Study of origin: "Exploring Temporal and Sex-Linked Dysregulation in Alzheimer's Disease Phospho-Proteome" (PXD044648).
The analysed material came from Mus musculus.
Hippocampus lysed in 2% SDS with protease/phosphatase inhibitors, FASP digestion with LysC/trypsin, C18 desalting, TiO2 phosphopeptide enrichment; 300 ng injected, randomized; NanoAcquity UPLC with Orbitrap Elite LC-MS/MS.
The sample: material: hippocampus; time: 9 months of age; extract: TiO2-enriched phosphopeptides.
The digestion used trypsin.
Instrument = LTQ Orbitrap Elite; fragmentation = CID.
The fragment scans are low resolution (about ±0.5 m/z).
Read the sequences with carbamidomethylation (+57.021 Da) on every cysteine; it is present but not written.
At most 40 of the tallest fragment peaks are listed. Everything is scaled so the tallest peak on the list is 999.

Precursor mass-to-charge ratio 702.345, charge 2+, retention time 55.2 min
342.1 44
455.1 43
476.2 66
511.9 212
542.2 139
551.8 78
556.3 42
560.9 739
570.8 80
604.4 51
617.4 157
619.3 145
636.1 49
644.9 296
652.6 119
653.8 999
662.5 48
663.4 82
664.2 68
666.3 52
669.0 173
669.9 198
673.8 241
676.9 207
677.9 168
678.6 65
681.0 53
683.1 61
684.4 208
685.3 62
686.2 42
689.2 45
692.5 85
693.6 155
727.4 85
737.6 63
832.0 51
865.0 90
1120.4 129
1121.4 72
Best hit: GLIPDT[Phospho]PEEKPK (confident, 99%)
Matched intensity: 46% | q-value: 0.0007 | From protein: Serine racemase (Srr, Q9QZX7) | Residues: 66-77 | Stretches of unproven order: P4-T6, P7-K12
Peak annotations: {"p-H3PO4(2+)": 653.8, "y9(2+)": 560.9, "y11(2+)": 673.8, "y10(2+)": 617.4, "p-H2O(2+)": 693.6, "y9": 1120.4, "y6": 727.4, "y9-H2O(2+)": 551.8, "y9 iso1": 1121.4}